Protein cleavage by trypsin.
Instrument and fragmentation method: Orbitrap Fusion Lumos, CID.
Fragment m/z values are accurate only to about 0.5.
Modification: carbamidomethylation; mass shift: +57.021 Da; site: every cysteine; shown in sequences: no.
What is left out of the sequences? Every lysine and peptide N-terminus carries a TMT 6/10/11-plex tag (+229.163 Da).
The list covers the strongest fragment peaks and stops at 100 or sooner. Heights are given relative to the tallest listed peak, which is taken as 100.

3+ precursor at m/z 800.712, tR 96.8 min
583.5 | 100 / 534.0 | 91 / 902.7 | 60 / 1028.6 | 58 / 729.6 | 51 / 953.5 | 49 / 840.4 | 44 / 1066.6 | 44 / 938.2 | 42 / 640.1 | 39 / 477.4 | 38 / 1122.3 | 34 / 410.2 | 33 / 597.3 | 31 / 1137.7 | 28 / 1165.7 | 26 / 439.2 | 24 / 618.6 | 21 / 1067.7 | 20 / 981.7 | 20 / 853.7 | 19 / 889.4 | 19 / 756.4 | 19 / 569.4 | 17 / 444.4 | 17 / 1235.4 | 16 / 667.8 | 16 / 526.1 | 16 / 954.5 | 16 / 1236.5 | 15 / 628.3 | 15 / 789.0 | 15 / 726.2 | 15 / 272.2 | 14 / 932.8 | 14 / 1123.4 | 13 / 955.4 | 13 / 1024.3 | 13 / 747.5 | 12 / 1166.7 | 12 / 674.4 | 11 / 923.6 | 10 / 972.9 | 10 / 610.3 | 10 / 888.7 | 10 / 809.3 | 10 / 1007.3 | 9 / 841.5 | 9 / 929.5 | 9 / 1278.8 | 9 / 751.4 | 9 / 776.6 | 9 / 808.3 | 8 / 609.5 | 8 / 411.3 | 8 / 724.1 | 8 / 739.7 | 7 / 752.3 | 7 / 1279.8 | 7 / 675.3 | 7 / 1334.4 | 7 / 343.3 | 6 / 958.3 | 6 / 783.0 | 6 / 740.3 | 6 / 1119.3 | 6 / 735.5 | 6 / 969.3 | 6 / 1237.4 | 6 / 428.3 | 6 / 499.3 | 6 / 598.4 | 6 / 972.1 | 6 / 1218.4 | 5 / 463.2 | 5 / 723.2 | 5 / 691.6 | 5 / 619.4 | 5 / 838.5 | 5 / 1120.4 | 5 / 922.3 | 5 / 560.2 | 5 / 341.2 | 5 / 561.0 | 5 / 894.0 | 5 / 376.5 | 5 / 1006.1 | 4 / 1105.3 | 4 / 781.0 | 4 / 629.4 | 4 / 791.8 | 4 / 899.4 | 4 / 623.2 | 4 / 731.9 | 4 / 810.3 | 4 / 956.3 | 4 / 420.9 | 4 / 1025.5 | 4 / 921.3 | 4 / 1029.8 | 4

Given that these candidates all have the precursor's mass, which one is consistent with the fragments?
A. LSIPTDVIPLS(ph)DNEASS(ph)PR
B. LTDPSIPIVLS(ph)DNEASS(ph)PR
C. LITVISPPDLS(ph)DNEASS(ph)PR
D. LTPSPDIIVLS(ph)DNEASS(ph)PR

D, that is, LTPSPDIIVLS(ph)DNEASS(ph)PR. Matched fragment ions of the b and y series: 18 for A, 22 for B, 20 for C and 24 for D.

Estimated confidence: 98%
Identified fragments:
272.2 → y2
439.2 → y3
526.1 → y4
597.3 → y5
726.2 → y6
955.4 → y8
1122.3 → y9
1235.4 → y10
1334.4 → y11
667.8 → y11(2+)
343.3 → b1
444.4 → b2
953.5 → b7
477.4 → b7(2+)
1066.6 → b8
534.0 → b8(2+)
1165.7 → b9
583.5 → b9(2+)
1278.8 → b10
640.1 → b10(2+)
902.7 → b14(2+)
938.2 → b15(2+)
981.7 → b16(2+)
341.2 → y3-H3PO4
428.3 → y4-H3PO4
499.3 → y5-H3PO4
1024.3 → y9-H3PO4
1105.3 → y9-NH3
1218.4 → y10-NH3
569.4 → y10-H3PO4(2+)
610.3 → b4-H2O
674.4 → b11-H3PO4(2+)
789.0 → b13-H3PO4(2+)
853.7 → b14-H3PO4(2+)
932.8 → b16-H3PO4(2+)
618.6 → y10(2+) or y11-H3PO4(2+)
628.3 → b4 or y6-H3PO4
840.4 → y7 or b6
598.4 → y5 13C
954.5 → b7 13C
956.3 → y8 13C
1025.5 → y9-H3PO4 13C
1067.7 → b8 13C
1123.4 → y9 13C
1166.7 → b9 13C
1279.8 → b10 13C